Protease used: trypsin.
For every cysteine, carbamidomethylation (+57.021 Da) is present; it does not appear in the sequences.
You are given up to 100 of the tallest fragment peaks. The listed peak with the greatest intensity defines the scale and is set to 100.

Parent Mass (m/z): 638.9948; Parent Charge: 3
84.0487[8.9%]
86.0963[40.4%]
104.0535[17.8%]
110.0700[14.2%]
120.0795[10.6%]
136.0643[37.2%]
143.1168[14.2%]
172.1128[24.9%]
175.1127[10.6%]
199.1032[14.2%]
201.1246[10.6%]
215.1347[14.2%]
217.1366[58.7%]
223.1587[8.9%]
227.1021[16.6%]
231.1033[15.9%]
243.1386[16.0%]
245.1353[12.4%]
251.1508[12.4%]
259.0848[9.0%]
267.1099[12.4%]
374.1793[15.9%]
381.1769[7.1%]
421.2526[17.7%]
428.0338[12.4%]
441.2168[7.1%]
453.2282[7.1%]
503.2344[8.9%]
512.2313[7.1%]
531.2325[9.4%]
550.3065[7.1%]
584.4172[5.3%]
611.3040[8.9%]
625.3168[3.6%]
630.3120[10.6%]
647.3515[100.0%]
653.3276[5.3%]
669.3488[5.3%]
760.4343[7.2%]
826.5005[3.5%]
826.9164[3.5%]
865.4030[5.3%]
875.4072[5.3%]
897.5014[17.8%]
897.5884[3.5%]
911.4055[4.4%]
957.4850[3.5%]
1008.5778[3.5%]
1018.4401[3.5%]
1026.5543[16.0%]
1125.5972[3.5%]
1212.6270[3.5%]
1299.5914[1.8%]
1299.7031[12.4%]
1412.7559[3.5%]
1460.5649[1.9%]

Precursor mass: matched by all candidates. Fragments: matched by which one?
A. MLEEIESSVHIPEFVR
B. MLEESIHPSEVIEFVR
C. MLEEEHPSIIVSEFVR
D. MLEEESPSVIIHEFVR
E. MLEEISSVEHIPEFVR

E; MLEEISSVEHIPEFVR. Ion types: b and y; matched: 12 for A, 8 for B, 7 for C, 7 for D and 15 for E.

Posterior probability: 99%
Peak annotations:
imm(L/I)	86.0963
imm(M)	104.0535
imm(H)	110.0700
imm(F)	120.0795
y1	175.1127
int. IS	201.1246
a2	217.1366
int. HI-CO	223.1587
int. PE	227.1021
int. LE	243.1386
b2	245.1353
int. HI	251.1508
int. EH	267.1099
b3	374.1793
y3	421.2526
b4	503.2344
y4	550.3065
y5-NH3	630.3120
y5	647.3515
y6	760.4343
y14-H2O^2	826.9164
y7	897.5014
b9	1018.4401
y8	1026.5543
y9	1125.5972
y10	1212.6270
y11	1299.7031
y12	1412.7559